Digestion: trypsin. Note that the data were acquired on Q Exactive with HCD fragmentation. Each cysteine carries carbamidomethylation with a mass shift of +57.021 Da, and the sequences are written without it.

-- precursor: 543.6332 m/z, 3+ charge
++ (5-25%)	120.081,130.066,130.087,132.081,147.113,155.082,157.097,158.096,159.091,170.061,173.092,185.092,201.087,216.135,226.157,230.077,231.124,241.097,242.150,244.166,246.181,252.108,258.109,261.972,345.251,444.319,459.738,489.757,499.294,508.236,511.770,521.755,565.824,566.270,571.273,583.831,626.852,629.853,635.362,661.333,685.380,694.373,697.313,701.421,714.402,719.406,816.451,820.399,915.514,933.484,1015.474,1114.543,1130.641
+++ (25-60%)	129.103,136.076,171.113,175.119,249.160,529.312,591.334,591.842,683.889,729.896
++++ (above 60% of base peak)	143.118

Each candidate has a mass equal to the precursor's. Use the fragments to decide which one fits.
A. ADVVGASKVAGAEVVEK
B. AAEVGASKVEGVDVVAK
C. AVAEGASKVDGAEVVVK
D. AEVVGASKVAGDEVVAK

C fits best.

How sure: 99%
Fragment matches: {"y1-H2O": 129.10, "y1-NH3": 130.09, "a2": 143.12, "y1": 147.11, "b2": 171.11, "b3": 242.15, "y2": 246.18, "internal AEG": 258.11, "y3": 345.25, "y4": 444.32, "y11 2+": 565.82, "y13 2+": 629.85, "y14 2+": 694.37, "y7": 701.42, "y15 2+": 729.90, "y8": 816.45, "y9": 915.51, "y11": 1130.64}